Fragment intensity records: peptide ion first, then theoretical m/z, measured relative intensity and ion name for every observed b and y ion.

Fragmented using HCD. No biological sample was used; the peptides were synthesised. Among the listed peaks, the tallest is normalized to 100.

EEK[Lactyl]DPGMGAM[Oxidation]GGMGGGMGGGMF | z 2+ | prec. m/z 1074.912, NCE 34
166.086 -- 44 y1
259.092 -- 20 b2
297.127 -- 49 y2
354.148 -- 7 y3
411.170 -- 15 y4
459.209 -- 62 b3
468.191 -- 25 y5
574.235 -- 38 b4
599.232 -- 15 y6
656.253 -- 23 y7
713.275 -- 13 y8
728.310 -- 21 b6
770.296 -- 40 y9
859.350 -- 100 b7
901.336 -- 16 y10
916.372 -- 27 b8
958.358 -- 16 y11
987.409 -- 89 b9
1015.379 -- 30 y12

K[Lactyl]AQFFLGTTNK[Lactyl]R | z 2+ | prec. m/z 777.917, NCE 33
175.119 -- 25 y1
272.160 -- 34 b2
375.235 -- 12 y2
400.219 -- 57 b3
489.278 -- 9 y3
547.287 -- 10 b4
590.326 -- 12 y4
642.341 -- 19 y10++
691.373 -- 14 y5
694.356 -- 3 b5
748.395 -- 100 y6
807.440 -- 2 b6
861.479 -- 69 y7
1008.547 -- 78 y8
1155.616 -- 69 y9
1283.674 -- 44 y10
1354.711 -- 21 y11

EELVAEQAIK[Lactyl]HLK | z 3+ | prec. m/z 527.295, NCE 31
147.113 -- 34 y1
199.132 -- 1 y3++
259.092 -- 31 b2
260.197 -- 19 y2
355.732 -- 5 y5++
372.177 -- 10 b3
391.250 -- 4 y6++
397.256 -- 31 y3
455.279 -- 22 y7++
471.245 -- 3 b4
519.801 -- 20 y8++
542.282 -- 4 b5
555.319 -- 100 y9++
597.372 -- 56 y4
604.854 -- 37 y10++
661.396 -- 14 y11++
671.325 -- 1 b6
710.456 -- 32 y5
781.493 -- 55 y6
799.383 -- 1 b7
909.552 -- 24 y7
1038.594 -- 14 y8
1109.631 -- 17 y9
1208.700 -- 1 y10

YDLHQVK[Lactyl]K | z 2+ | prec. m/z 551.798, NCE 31
147.113 -- 100 y1
279.098 -- 48 b2
329.153 -- 11 b5++
347.229 -- 48 y2
356.211 -- 73 y5++
392.182 -- 6 b3
412.753 -- 75 y6++
446.297 -- 20 y3
470.267 -- 11 y7++
529.241 -- 62 b4
574.356 -- 45 y4
657.299 -- 30 b5
711.415 -- 36 y5
756.367 -- 23 b6
824.499 -- 22 y6
939.526 -- 9 y7
956.484 -- 15 b7

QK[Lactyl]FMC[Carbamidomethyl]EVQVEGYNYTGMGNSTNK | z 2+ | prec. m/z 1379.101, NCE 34
147.113 -- 4 y1
261.156 -- 20 y2
329.182 -- 89 b2
362.203 -- 20 y3
449.235 -- 29 y4
476.250 -- 64 b3
563.278 -- 24 y5
607.291 -- 22 b4
620.300 -- 80 y6
751.340 -- 24 y7
808.362 -- 100 y8
909.409 -- 71 y9
1072.473 -- 47 y10
1186.516 -- 52 y11
1215.014 -- 52 y21++
1349.579 -- 16 y12
1406.600 -- 61 y13
1535.643 -- 43 y14
1634.712 -- 22 y15
1762.770 -- 12 y16
1861.839 -- 5 y17

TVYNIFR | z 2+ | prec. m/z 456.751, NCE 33
175.119 -- 100 y1
201.123 -- 52 b2
322.187 -- 36 y2
364.187 -- 10 b3
435.271 -- 47 y3

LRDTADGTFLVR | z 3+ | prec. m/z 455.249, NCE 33
175.119 -- 100 y1
243.637 -- 2 b4++
267.674 -- 6 y4++
270.192 -- 5 b2
274.187 -- 53 y2
385.219 -- 10 b3
387.271 -- 85 y3
486.267 -- 27 b4
534.340 -- 81 y4
557.304 -- 21 b5
635.388 -- 10 y5
672.331 -- 35 b6
692.409 -- 8 y6
729.353 -- 26 b7
807.436 -- 8 y7
830.400 -- 6 b8
977.469 -- 3 b9

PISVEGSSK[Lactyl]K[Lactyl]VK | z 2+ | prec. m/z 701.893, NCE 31
147.113 -- 29 y1
211.144 -- 66 b2
246.181 -- 10 y2
298.176 -- 53 b3
397.245 -- 8 b4
446.297 -- 16 y3
503.774 -- 2 y8++
526.287 -- 9 b5
579.306 -- 3 b10++
583.309 -- 1 b6
596.825 -- 1 y10++
628.840 -- 1 b11++
646.413 -- 7 y4
653.367 -- 1 y11++
670.341 -- 1 b7
733.445 -- 8 y5
757.373 -- 3 b8
820.477 -- 12 y6
877.499 -- 49 y7
957.489 -- 1 b9
1006.542 -- 49 y8
1105.610 -- 26 y9
1157.605 -- 1 b10
1192.642 -- 100 y10
1305.726 -- 12 y11

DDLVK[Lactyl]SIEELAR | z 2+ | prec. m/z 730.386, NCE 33
175.119 -- 19 y1
231.061 -- 17 b2
246.156 -- 6 y2
344.145 -- 55 b3
359.240 -- 7 y3
443.214 -- 9 b4
488.283 -- 9 y4
509.282 -- 4 y8++
558.817 -- 3 y9++
617.325 -- 20 y5
730.409 -- 33 y6
817.441 -- 84 y7
1017.557 -- 100 y8
1116.626 -- 23 y9

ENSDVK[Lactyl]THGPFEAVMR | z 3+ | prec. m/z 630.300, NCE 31
175.119 -- 36 y1
203.118 -- 2 y3++
244.093 -- 14 b2
303.157 -- 2 y5++
306.159 -- 9 y2
405.228 -- 6 y3
425.218 -- 5 y7++
446.152 -- 2 b4
453.729 -- 4 y8++
476.265 -- 25 y4
522.258 -- 52 y9++
545.220 -- 4 b5
569.262 -- 1 b10++
572.782 -- 35 y10++
605.308 -- 14 y5
672.840 -- 100 y11++
722.374 -- 59 y12++
752.376 -- 10 y6
779.888 -- 27 y13++
823.404 -- 66 y14++
849.429 -- 24 y7
880.425 -- 8 y15++
906.450 -- 62 y8
1043.509 -- 11 y9
1144.557 -- 6 y10
1284.585 -- 1 b11
1344.673 -- 1 y11

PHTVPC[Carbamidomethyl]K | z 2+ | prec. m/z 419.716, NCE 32
147.113 -- 26 y1
235.119 -- 100 b2
266.648 -- 2 b5++
307.143 -- 17 y2
336.167 -- 6 b3
371.189 -- 55 y6++
404.196 -- 100 y3
435.235 -- 10 b4
503.265 -- 11 y4
604.312 -- 25 y5
692.318 -- 7 b6
741.371 -- 7 y6